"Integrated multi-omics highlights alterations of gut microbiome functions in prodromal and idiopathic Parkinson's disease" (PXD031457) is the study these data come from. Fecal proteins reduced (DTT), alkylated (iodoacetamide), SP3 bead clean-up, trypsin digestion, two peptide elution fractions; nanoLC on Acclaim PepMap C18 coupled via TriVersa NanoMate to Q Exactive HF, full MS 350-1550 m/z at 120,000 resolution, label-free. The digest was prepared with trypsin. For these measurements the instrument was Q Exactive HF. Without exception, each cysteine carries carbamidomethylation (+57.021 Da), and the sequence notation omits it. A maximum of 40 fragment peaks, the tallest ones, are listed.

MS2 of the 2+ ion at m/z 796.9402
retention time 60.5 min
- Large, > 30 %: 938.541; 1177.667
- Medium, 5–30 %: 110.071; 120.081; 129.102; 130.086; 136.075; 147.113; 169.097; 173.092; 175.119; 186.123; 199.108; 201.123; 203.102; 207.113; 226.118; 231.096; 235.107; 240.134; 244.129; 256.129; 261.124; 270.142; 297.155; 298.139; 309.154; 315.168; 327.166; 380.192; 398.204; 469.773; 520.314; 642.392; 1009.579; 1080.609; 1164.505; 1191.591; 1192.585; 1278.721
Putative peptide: AATATPAAPAQPGLLSR
Confidence: 99%
Modifications: none
Monoisotopic mass: 1591.8682 Da
Mass error: -1.5 ppm
Share of listed intensity explained: 63%
Bond coverage: 8 of 16
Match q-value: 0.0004
Measured neutral mass: 1591.866 Da
Order not shown by the fragments: A1-T3, P9-Q11, P12-S16
Identified fragments: 175.119: y1; 642.392: y6; 938.541: y9; 469.773: y9²⁺; 1009.579: y10; 1080.609: y11; 1177.667: y12; 1278.721: y13; 244.129: b3; 315.168: b4; 226.118: b3-H2O; 297.155: b4-H2O; 398.204: b5-H2O; 169.097: internal PA; 173.092: internal AT; 199.108: internal TP; 201.123: internal LS; 240.134: internal PAA; 270.142: internal ATP